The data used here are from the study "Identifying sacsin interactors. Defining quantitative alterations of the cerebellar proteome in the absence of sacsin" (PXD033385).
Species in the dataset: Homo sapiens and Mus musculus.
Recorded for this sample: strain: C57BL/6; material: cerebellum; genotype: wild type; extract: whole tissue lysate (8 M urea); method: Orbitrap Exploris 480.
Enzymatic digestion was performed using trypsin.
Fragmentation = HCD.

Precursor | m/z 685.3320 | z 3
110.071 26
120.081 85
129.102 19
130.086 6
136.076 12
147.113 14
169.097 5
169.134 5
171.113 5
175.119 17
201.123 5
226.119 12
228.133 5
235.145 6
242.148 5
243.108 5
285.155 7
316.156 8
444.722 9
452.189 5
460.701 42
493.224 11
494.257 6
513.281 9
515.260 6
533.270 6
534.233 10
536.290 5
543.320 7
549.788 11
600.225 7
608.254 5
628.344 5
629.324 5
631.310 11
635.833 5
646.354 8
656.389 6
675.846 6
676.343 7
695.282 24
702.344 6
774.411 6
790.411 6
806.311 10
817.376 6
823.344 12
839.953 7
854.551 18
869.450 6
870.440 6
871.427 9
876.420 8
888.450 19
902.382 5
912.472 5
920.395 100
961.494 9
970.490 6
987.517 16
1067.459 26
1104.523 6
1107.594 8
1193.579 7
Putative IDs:
1. IGNFTIQNVFPQSDGDSSK (high, 99%)
Mods: none; Molecular formula: C89H136N24O32; Theoretical neutral mass: 2052.9752 Da; Matched intensity: 67%; Backbone bonds with an ion: 13 of 18; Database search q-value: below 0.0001; Source protein: Heat shock 70 kDa protein 4L (Hspa4l, P48722); Location: 459-477; Species: Mus musculus; Measured neutral mass: 2052.974 Da
Fragment matches: 147.113 [y1+], 493.224 [y5+], 608.254 [y6+], 695.282 [y7+], 823.344 [y8+], 920.395 [y9+], 460.701 [y9++], 1067.459 [y10+], 534.233 [y10++], 171.113 [b2+], 285.155 [b3+], 533.270 [b5+], 646.354 [b6+], 774.411 [b7+], 888.450 [b8+], 987.517 [b9+], 129.102 [y1-H2O+], 130.086 [y1-NH3+], 806.311 [y8-NH3+], 902.382 [y9-H2O+], 452.189 [y9-NH3++], 876.420 [y16-H2O++], 515.260 [b5-H2O+], 628.344 [b6-H2O+], 629.324 [b6-NH3+], 870.440 [b8-H2O+], 871.427 [b8-NH3+], 970.490 [b9-NH3+], 226.119 [internal PQ], 242.148 [internal IQ], 243.108 [internal QN], 600.225 [internal PQSDGD], 120.081 [imm(F)]